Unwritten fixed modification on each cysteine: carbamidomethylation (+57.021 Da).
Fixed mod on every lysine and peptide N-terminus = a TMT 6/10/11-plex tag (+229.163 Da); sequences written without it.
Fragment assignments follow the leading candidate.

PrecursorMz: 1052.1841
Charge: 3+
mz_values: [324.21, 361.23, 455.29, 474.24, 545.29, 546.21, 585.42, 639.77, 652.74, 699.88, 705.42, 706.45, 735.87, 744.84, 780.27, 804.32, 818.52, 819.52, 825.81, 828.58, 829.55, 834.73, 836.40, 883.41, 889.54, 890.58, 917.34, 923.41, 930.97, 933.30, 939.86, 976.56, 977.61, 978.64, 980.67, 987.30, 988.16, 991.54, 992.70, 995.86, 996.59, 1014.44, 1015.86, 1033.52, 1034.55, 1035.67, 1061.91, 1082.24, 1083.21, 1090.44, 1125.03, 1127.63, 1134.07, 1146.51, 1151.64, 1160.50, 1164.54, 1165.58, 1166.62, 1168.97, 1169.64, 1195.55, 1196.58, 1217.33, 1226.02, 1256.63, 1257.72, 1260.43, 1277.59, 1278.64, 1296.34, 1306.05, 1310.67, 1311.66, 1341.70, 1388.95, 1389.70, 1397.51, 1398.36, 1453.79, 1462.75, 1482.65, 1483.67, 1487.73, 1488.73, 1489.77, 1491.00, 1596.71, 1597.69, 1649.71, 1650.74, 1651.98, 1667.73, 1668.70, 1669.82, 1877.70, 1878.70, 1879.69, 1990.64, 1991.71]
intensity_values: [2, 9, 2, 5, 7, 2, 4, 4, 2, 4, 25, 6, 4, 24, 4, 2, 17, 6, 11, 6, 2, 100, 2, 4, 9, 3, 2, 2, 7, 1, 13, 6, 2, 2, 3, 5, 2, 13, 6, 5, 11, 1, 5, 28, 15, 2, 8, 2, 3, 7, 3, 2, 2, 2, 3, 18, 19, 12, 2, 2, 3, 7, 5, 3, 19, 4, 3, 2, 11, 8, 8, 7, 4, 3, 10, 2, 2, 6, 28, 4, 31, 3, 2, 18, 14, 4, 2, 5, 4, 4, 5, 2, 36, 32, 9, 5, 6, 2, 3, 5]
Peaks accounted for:
361.23  y3
474.24  y4
545.29  y5
705.42  y6
818.52  y7
889.54  y8
976.56  y9
1033.52  y10
1164.54  y11
1277.59  y12
1487.73  y14
744.84  y14++
980.67  y19++
585.42  b3
991.54  b6
1195.55  b8
1310.67  b9
1482.65  b11
1596.71  b12
1667.73  b13
834.73  b13++
939.86  b15++
1226.02  b21++
1146.51  y11-H2O
1650.74  b13-NH3
825.81  b13-H2O++ or b13-NH3++
1160.50  b20-H2O++ or b20-NH3++
546.21  y5 isotope
706.45  y6 isotope
819.52  y7 isotope
890.58  y8 isotope
977.61  y9 isotope
992.70  b6 isotope
1034.55  y10 isotope
1165.58  y11 isotope
1196.58  b8 isotope
1278.64  y12 isotope
1311.66  b9 isotope
1483.67  b11 isotope
1488.73  y14 isotope
1597.69  b12 isotope
1668.70  b13 isotope
Sequences that fit:
1. ELLNEYGFDGDNAPIIMGSALCALEGR | 99%
Elemental formula: C134[13C]4H217N34[15N]O45S2 | Precursor mass error: -0.3 ppm | Matched intensity: 67% | Cleavages seen: 17 of 26 | Protein's organism: Saccharomyces cerevisiae | Measured neutral mass: 3153.530 Da

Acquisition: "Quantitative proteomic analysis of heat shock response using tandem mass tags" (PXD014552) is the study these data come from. The sample material stems from Saccharomyces cerevisiae. Recorded for this sample: run type: fraction series; method: TMT 2-plex, multinotch SPS-MS3, Orbitrap Fusion; fraction: super-fraction 5. MS2 resolution: low (0.5 m/z tolerance).